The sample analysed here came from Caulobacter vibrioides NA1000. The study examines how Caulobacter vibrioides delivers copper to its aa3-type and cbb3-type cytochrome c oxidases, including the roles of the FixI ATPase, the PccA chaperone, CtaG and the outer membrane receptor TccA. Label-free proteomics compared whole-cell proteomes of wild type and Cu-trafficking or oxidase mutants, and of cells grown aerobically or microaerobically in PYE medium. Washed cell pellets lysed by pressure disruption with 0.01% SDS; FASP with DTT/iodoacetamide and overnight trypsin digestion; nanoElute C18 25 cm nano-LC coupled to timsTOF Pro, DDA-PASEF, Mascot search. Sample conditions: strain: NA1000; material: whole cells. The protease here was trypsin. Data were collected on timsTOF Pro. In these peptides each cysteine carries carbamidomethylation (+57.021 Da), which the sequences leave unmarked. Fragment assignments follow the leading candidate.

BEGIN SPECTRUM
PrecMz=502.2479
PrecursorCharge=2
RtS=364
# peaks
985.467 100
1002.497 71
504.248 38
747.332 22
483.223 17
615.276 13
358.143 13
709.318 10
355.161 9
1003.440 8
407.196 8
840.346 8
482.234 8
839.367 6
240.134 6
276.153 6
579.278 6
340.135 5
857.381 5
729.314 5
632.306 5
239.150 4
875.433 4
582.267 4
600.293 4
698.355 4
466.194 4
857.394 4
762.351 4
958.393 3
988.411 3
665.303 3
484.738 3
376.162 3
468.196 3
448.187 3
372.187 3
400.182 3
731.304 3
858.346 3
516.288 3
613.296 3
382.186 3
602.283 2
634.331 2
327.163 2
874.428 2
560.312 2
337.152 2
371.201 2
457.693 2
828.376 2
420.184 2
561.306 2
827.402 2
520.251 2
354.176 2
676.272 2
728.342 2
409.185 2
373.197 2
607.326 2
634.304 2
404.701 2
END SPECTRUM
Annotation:
ion	m/z
y2	276.153
y3	407.196
y4	504.248
y5	632.306
y6	747.332
y7	875.433
b3	372.187
b6	728.342
b7	857.381
y5-NH3	615.276
y6-H2O	729.314
b2-H2O	239.150
b2-NH3	240.134
b3-H2O	354.176
b3-NH3	355.161
b4-H2O	482.234
b4-NH3	483.223
b7-H2O	839.367
b7-NH3	840.346
b7-H2O^2	420.184
int(PME)	358.143
Assignment: QKDQPMEK - near certain, 99%
Elemental formula: C41H70N12O15S | Theoretical neutral mass: 1002.4804 Da | Matched intensity: 38% | Cleavages seen: 7 of 7 | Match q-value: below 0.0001 | Protein match: 2-oxoacid ferredoxin oxidoreductase Vor (vor, A0A0H3CCR2) | Protein positions: 237-244 | Protein's organism: Caulobacter vibrioides | Neutral mass: 1002.481 Da | Residues whose order the peaks leave open: none